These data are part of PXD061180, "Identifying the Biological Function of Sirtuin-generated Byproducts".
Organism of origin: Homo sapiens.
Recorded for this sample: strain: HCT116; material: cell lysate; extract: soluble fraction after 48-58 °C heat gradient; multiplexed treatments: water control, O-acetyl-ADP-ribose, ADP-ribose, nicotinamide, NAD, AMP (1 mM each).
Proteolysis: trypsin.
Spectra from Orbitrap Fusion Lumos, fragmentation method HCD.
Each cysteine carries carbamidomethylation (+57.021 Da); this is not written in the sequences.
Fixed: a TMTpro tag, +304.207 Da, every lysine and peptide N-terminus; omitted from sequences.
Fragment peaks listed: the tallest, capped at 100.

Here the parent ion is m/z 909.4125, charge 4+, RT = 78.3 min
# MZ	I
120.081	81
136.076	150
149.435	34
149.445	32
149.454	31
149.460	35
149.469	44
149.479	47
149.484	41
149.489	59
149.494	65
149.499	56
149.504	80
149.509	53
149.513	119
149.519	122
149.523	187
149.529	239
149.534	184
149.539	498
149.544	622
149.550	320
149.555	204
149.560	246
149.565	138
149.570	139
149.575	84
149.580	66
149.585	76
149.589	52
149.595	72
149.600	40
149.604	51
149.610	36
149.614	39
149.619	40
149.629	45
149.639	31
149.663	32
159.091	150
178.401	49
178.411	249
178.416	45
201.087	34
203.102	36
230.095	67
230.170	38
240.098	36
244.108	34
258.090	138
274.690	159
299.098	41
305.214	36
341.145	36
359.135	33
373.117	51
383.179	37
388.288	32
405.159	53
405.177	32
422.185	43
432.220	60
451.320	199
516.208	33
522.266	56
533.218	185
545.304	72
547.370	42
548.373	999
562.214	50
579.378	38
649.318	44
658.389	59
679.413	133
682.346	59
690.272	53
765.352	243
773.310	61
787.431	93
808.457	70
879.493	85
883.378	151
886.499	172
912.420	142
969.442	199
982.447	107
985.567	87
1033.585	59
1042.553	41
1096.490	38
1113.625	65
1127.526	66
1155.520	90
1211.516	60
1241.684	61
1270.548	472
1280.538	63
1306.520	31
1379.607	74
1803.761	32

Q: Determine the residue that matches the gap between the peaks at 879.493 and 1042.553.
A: The spacing comes out at 163.060. That corresponds to tyrosine (Y), residue mass 163.063.

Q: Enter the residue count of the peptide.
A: Residue count: 25.

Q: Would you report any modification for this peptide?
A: No modifications to list.

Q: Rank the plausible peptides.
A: GCQDFGWDPCFQPDGYEQTYAEMPK
Estimated probability: 99%
Other possibilities: none found

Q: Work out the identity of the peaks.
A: 120.08 -> immonium F, 136.08 -> immonium Y, 159.09 -> immonium W, 274.69 -> y2(2+), 305.21 -> tag ion, 341.15 -> internal QPD, 359.14 -> internal GWD, 373.12 -> internal DPC, 405.16 -> internal PCF, 451.32 -> y1, 522.27 -> b2, 533.22 -> internal PCFQ, 548.37 -> y2, 562.21 -> internal PDGYE, 679.41 -> y3, 690.27 -> internal PDGYEQ, 765.35 -> b4, 808.46 -> y4, 879.49 -> y5, 912.42 -> b5, 969.44 -> b6, 1042.55 -> y6, 1127.53 -> a7, 1155.52 -> b7, 1270.55 -> b8